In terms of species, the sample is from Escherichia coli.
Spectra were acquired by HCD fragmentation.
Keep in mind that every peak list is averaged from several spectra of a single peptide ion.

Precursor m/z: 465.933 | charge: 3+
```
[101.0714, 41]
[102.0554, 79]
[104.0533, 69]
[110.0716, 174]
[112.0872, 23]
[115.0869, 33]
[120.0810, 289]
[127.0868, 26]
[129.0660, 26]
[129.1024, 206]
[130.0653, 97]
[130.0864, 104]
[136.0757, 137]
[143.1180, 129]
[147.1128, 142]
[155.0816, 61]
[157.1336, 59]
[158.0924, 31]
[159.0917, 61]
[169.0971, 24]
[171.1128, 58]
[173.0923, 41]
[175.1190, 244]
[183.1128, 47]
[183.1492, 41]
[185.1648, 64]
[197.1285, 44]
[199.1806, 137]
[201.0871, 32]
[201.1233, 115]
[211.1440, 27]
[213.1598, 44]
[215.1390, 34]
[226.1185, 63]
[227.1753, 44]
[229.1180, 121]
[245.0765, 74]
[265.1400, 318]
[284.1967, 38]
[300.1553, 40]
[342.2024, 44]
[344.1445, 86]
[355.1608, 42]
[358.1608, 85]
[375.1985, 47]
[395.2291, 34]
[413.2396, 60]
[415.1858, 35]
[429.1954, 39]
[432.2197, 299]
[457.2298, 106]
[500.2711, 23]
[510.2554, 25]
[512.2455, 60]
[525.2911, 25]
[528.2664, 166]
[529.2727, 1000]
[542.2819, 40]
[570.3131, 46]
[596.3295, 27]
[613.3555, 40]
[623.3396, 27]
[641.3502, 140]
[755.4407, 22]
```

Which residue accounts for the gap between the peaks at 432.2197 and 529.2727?
The gap equals 97.0530 and corresponds to proline (P), which has a residue mass of 97.0528.

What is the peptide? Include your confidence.
LDEVIALLPGAER
Assignment confidence: 99%

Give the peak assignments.
101.0714 (int. GA-CO), 102.0554 (Imm-E), 112.0872 (Imm-R-NH3), 127.0868 (int. PG-CO), 129.0660 (int. GA), 155.0816 (int. PG), 158.0924 (y1-NH3), 173.0923 (int. AE-CO), 175.1190 (y1), 183.1492 (int. LP-CO), 185.1648 (int. VI-CO), 199.1806 (int. LL-CO), 201.0871 (int. AE), 201.1233 (a2), 211.1440 (int. LP), 213.1598 (int. VI), 226.1185 (int. PGA), 227.1753 (int. LL), 229.1180 (b2), 245.0765 (int. DE), 265.1400 (y5++), 284.1967 (int. VIA), 342.2024 (int. EVI), 344.1445 (int. DEV), 355.1608 (int. PGAE), 358.1608 (b3), 375.1985 (y3), 413.2396 (int. EVIA), 432.2197 (y4), 457.2298 (b4), 512.2455 (y5-NH3), 529.2727 (y5), 570.3131 (b5), 613.3555 (a6), 623.3396 (b6-H2O), 641.3502 (b6), 755.4407 (y7)

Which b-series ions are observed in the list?
b2, b3, b4, b5 and b6.

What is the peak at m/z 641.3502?
The annotation at m/z 641.3502 is b6, which stands for the first 6 residues (LDEVIA), charge 1+.